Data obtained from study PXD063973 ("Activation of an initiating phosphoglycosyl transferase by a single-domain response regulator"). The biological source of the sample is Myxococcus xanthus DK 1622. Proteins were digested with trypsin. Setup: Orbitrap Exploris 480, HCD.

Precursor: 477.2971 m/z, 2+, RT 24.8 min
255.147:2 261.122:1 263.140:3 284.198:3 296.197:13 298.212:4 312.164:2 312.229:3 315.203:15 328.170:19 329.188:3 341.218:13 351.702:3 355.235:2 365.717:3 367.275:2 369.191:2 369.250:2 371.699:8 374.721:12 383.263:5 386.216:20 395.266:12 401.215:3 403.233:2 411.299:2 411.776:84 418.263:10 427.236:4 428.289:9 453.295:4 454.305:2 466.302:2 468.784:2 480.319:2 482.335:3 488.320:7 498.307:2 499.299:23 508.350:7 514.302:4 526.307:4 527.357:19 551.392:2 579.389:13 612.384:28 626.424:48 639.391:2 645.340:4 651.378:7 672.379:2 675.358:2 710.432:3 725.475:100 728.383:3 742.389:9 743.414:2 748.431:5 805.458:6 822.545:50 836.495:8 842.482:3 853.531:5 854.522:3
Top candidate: MPVVVIAPK (prob. 99%)
Molecular formula: C45H80N10O10S | Monoisotopic mass: 952.5780 Da | Precursor error: +1.8 ppm | Share of listed intensity explained: 48% | Bond coverage: 6 of 8 | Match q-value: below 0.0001
Peaks accounted for:
255.147 2 ?
261.122 1 ?
263.140 3 ?
284.198 3 internal VIA
296.197 13 internal PVV
298.212 4 internal VVV
312.164 2 ?
312.229 3 internal VVI
315.203 15 y3
328.170 19 b3
329.188 3 ?
341.218 13 ?
351.702 3 ?
355.235 2 ?
365.717 3 ?
367.275 2 ?
369.191 2 ?
369.250 2 ?
371.699 8 ?
374.721 12 ?
383.263 5 ?
386.216 20 ?
395.266 12 internal PVVV
401.215 3 ?
403.233 2 ?
411.299 2 internal VVVI
411.776 84 y8²⁺
418.263 10 ?
427.236 4 b4
428.289 9 y4
453.295 4 ?
454.305 2 ?
466.302 2 ?
468.784 2 prec-NH3²⁺
480.319 2 ?
482.335 3 ?
488.320 7 ?
498.307 2 ?
499.299 23 ?
508.350 7 internal PVVVI
514.302 4 ?
526.307 4 b5
527.357 19 y5
551.392 2 ?
579.389 13 internal PVVVIA
612.384 28 ?
626.424 48 y6
639.391 2 b6
645.340 4 ?
651.378 7 ?
672.379 2 ?
675.358 2 ?
710.432 3 b7
725.475 100 ?
728.383 3 ?
742.389 9 ?
743.414 2 ?
748.431 5 ?
805.458 6 ?
822.545 50 y8
836.495 8 ?
842.482 3 ?
853.531 5 ?
854.522 3 ?